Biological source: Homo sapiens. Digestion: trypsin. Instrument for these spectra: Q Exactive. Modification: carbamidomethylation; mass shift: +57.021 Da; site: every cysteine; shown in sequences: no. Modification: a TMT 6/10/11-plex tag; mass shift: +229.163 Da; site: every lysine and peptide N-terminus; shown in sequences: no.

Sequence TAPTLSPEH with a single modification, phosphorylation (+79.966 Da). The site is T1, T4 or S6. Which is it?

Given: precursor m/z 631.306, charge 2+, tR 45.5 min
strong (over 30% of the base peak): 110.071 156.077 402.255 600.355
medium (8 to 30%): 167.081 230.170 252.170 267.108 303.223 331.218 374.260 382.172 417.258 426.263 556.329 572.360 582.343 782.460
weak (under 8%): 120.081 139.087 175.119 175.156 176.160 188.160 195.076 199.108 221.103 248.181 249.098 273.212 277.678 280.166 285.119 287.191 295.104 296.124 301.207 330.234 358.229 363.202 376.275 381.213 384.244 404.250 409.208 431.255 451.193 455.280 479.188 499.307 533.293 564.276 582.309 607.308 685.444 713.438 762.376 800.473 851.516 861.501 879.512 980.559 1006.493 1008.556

The position is S6, as in TAPTLS[Phospho]PEH. Judged by b4+ at 600.355 and b5+ at 713.438, the fit is to S6 and not to T4. The ions b1+ at 331.218, b2+ at 402.255 and b4+ at 600.355 fit S6 and not T1.

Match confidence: 0.99
Annotated peaks:
| m/z | ion |
|---|---|
| 156.077 | y1+ |
| 110.071 | imm. H |
| 402.255 | b2+ |
| 600.355 | b4+ |
| 230.170 | tag ion |
| 331.218 | b1+ |
| 782.460 | b6-H3PO4+ |
| 572.360 | a4+ |
| 374.260 | a2+ |
| 582.343 | b4-H2O+ |
| 382.172 | y3+ |
| 267.108 | y2-H2O+ |
| 303.223 | a1+ |
| 685.444 | a5+ |
| 713.438 | b5+ |
| 499.307 | b3+ |
| 1008.556 | b8-H3PO4+ |
| 762.376 | y7-H3PO4+ |
| 199.108 | internal PT |
| 384.244 | b2-H2O+ |
| 285.119 | y2+ |
| 564.276 | y5-H3PO4+ |
| 879.512 | b7-H3PO4+ |
| 451.193 | y4-H3PO4+ |
| 479.188 | internal PTLS[Phospho] |